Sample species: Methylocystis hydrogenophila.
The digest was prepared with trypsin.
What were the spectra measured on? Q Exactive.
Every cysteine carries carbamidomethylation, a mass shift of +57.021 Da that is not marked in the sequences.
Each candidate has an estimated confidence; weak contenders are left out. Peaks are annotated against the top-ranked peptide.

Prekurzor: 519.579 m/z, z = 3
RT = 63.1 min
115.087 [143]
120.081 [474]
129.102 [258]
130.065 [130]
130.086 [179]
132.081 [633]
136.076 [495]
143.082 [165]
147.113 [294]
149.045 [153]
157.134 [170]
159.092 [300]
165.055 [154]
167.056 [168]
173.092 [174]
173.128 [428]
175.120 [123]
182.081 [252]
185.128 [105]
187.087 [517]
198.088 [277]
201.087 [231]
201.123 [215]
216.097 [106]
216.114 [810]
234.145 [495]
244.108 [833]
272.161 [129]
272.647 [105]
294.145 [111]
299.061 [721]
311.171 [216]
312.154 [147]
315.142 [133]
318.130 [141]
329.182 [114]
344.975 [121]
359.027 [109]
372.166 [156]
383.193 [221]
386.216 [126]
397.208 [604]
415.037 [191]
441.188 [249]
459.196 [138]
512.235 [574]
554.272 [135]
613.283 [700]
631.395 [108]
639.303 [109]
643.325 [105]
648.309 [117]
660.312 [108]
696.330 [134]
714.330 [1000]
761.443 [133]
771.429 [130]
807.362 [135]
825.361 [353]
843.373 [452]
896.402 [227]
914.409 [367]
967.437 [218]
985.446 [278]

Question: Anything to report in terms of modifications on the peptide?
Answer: Nope.

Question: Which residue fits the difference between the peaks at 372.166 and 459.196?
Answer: Observed 87.030, residue mass 87.032, matched to serine (S).

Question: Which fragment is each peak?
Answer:
y6	714.330
b2	244.108
a2	216.114
y5	613.283
y3	397.208
y4	512.235
Imm-Y	136.076
y2	234.145
y7	843.373
internal SI-CO	173.128
y8	914.409
y7-H2O	825.361
Imm-W	159.092
y1	147.113
y9	985.446
internal QS-H2O	198.088
y1-H2O	129.102
b4-H2O	441.188
internal AE	201.087
y8-H2O	896.402
y9-H2O	967.437
internal QSI-H2O	311.171
internal SI	201.123
y1-NH3	130.086
internal AE-CO	173.092
internal IA-CO	157.134
internal AA	143.082
b3	372.166
internal AA-CO	115.087
internal TTD	318.130
b4	459.196
b5-H2O	554.272
internal SIA	272.161
y12-H2O++	648.309
internal QSI	329.182
internal QS	216.097
b6	643.325
internal IA	185.128

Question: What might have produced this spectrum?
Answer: GWQSIAAETTDYSK [very high, 99%]

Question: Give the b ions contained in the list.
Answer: b2, b3, b4 and b6.

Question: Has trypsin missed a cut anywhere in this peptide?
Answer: None present.

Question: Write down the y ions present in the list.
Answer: y1, y2, y3, y4, y5, y6, y7, y8 and y9.